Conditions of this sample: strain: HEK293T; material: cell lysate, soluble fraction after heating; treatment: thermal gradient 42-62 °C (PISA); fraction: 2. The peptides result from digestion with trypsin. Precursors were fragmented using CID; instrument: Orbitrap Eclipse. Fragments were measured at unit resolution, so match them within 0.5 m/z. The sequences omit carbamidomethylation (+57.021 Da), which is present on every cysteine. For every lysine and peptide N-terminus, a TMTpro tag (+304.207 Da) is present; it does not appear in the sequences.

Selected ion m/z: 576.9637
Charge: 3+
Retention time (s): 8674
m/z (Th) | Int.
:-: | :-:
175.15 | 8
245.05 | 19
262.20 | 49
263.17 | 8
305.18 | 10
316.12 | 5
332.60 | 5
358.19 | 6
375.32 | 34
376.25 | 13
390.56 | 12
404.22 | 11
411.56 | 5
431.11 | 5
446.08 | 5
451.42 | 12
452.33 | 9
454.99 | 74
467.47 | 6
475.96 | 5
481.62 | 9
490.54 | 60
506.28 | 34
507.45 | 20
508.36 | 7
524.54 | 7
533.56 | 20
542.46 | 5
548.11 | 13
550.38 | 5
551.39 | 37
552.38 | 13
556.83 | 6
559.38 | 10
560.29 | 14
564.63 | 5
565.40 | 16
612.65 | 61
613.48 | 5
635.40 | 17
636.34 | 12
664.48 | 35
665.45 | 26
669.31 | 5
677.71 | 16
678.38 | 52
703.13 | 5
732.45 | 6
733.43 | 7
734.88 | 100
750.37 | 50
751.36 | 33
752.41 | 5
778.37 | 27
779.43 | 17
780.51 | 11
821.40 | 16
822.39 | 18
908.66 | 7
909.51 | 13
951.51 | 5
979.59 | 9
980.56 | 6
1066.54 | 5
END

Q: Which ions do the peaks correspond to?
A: y1 +R at 175.15; y2 +S at 262.20; y3 +L at 375.32; y4 +M at 506.28; y5 +E at 635.40; y6 +D at 750.37; y7 +A at 821.40; y8^2 +E at 475.96; y9^2 +D at 533.56; b2 +FV at 551.39; b3 +L at 664.48; b5 +DE at 908.66; b5^2 at 454.99; b6 +A at 979.59; b6^2 at 490.54; b7^2 +D at 548.11; b8^2 +E at 612.65; b9^2 +M at 677.71; b11^2 +LS at 778.37; y3-NH3 at 358.19; y6-H2O at 732.45; y6-NH3 at 733.43; b2 M+1 at 552.38; b6 M+1 at 980.56

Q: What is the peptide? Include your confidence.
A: FVLDEADEMLSR
Assignment confidence: 0.99

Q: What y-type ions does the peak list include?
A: y1, y2, y3, y4, y5, y6, y7, y8 and y9.

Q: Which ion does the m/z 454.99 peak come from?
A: At m/z 454.99: b5^2, corresponding to the first 5 residues (FVLDE), charge 2+.

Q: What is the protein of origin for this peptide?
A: Eukaryotic initiation factor 4A-I (EIF4A1, P60842), residues 179 to 190 (other genes whose proteins hold it: 1).